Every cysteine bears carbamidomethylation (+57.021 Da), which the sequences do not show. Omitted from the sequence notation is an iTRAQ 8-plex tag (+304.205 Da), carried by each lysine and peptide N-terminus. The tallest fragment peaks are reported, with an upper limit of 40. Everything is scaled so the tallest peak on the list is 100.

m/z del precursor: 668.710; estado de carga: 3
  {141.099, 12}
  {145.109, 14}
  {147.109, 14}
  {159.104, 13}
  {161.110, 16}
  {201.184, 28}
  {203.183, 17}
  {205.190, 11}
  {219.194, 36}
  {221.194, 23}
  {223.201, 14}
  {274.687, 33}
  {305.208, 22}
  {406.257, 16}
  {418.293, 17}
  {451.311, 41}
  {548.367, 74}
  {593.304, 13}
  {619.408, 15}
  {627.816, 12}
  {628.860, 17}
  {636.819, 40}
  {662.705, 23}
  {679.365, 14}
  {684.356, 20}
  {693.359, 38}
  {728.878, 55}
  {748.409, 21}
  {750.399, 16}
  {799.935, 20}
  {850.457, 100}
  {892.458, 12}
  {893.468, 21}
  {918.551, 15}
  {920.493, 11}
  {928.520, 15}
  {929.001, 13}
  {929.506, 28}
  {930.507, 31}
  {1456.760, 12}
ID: unassigned

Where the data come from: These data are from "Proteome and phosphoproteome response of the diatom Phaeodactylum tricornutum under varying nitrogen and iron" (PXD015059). Sample source (organism): Phaeodactylum tricornutum. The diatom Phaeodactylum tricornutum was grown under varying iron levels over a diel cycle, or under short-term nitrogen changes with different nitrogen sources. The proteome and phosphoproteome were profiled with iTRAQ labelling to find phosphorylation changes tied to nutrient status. The sample: material: cells. The digest was prepared with trypsin. Note that the instrument was LTQ Orbitrap Velos.